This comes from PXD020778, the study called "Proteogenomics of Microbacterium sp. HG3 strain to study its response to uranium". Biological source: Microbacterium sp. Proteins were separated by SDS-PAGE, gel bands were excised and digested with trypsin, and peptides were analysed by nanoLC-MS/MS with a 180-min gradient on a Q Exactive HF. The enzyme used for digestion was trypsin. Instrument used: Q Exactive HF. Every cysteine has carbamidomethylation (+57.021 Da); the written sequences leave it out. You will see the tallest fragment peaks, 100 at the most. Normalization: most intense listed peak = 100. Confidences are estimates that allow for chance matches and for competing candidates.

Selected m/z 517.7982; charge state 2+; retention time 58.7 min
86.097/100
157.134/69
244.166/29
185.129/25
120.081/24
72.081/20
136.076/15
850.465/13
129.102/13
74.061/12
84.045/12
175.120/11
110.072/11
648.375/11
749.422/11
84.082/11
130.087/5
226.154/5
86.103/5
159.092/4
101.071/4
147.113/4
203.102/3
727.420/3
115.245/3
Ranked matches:
* ALTTGFSLPK (0.99)
Molecular formula: C48H79N11O14 | Calculated monoisotopic mass: 1033.5808 Da | Intensity explained: 79% | Order not shown by the fragments: A1-L2, G5-L8
Explained peaks:
74.061 imm(T)
84.082 imm(K-NH3)
86.097 imm(L/I)
120.081 imm(F)
129.102 y1-H2O
130.087 y1-NH3
147.113 y1
157.134 a2
185.129 b2
203.102 internal TT
226.154 y2-H2O
244.166 y2
648.375 y6
749.422 y7
850.465 y8